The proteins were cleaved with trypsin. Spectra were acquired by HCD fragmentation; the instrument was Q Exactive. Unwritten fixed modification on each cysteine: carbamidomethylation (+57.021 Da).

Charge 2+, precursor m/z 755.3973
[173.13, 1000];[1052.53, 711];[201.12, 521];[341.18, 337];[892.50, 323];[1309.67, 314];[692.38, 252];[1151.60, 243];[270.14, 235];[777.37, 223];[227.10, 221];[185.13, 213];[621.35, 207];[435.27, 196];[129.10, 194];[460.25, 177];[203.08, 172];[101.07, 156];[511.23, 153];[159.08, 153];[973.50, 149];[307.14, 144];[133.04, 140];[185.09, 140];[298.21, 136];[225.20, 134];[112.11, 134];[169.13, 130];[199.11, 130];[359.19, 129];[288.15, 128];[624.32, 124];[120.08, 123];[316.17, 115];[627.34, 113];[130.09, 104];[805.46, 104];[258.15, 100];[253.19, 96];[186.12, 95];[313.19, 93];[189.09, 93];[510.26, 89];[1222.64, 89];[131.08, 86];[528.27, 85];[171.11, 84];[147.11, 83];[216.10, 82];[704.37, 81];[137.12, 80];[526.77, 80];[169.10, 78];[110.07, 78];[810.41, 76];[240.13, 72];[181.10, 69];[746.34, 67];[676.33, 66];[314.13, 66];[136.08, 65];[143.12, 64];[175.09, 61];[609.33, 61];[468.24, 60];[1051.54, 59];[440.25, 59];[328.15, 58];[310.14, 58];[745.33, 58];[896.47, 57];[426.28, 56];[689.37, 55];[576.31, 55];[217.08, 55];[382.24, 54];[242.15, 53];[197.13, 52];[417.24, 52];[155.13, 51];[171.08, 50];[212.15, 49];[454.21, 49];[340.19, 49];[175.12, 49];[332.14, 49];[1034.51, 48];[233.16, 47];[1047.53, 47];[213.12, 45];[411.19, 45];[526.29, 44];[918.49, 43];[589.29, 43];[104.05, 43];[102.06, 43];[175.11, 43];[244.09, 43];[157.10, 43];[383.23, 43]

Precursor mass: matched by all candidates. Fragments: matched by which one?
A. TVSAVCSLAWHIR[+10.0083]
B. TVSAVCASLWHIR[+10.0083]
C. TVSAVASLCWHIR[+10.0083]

Option A: TVSAVCSLAWHIR[+10.0083]. The number of matched b and y ions is 16 for A, 14 for B and 13 for C.

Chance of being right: 99%
Peaks accounted for: imm. H (110.07), SA-CO internal (131.08), imm. C(cam) (133.04), AV-CO internal (143.12), SA internal (159.08), AV internal (171.11), a2 (173.13), y1 (185.13), b2 (201.12), VSA-H2O internal (240.13), VSA internal (258.15), b3-H2O (270.14), b3 (288.15), y2 (298.21), b4-H2O (341.18), b4 (359.19), y3 (435.27), b5-H2O (440.25), y8²⁺ (526.77), y9²⁺ (576.31), y4 (621.35), y5 (692.38), y6 (805.46), y7 (892.50), y8 (1052.53), y9 (1151.60), y10 (1222.64), y11 (1309.67)